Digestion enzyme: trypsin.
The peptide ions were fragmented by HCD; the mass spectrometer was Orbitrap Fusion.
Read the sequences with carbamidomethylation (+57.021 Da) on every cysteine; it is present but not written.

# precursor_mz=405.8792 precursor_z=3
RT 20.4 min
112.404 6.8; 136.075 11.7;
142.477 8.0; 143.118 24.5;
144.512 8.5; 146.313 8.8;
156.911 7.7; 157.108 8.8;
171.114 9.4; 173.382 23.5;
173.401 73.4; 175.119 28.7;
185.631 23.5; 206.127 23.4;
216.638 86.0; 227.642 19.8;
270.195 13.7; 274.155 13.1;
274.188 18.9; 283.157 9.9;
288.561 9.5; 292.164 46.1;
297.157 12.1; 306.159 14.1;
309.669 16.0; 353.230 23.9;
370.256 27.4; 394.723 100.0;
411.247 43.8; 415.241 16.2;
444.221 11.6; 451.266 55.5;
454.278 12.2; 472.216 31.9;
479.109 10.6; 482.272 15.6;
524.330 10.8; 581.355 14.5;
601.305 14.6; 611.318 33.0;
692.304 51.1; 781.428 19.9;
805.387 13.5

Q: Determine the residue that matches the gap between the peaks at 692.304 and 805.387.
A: The interval measures 113.083 and matches leucine or isoleucine (L/I), residue mass 113.084.

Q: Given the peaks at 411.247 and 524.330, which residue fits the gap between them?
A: The peaks are 113.083 apart, matching leucine or isoleucine (L/I) with residue mass 113.084.

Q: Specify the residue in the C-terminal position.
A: R = arginine.

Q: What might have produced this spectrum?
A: ARDEYGLHVR
Posterior probability: 0.99
Other possibilities: none

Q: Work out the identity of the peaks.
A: 136.08 -> Y immonium; 157.11 -> y1-H2O; 175.12 -> y1; 206.13 -> y3++; 274.19 -> y2; 411.25 -> y3; 444.22 -> a4; 472.22 -> b4; 524.33 -> y4; 581.36 -> y5; 692.30 -> b6; 805.39 -> b7

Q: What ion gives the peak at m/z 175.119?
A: You are looking at y1 at m/z 175.119, which corresponds to the last residue (R), charge 1+.

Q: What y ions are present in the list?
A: y1, y2, y3, y4 and y5.

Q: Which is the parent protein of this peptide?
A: Ribosomal silencing factor RsfS (rsfS, A0A0D8FYF7), residues 88 to 97.

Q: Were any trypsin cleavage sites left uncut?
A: Yes, 1; the enzyme did not cut after R2.